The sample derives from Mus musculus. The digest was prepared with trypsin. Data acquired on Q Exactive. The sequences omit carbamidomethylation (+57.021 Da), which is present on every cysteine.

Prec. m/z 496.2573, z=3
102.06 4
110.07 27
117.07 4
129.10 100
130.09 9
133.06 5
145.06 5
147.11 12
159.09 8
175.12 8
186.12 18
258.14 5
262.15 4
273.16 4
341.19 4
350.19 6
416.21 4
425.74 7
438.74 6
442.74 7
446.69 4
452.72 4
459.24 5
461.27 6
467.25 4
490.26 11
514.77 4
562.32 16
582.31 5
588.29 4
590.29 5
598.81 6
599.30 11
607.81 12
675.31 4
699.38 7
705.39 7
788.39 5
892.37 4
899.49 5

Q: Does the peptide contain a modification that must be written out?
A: No, nothing to report.

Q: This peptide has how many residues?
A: 13 residues in total.

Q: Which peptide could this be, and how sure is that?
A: SGKWESLHTGKEK (prob. 99%)

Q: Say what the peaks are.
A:
102.06: immonium E
110.07: immonium H
117.07: a2+
129.10: y1-H2O+
130.09: y1-NH3+
145.06: b2+
147.11: y1+
159.09: immonium W
186.12: internal GK
258.14: y2-H2O+
273.16: b3+
341.19: y6-H2O++
350.19: y6++
416.21: internal TGKE
459.24: b4+
461.27: y4+
467.25: y12+++
490.26: prec-H2O+++
514.77: y9++
562.32: y5+
598.81: y10-H2O++
599.30: y10-NH3++
607.81: y10++
675.31: b6+
699.38: y6+
788.39: b7+
899.49: y8+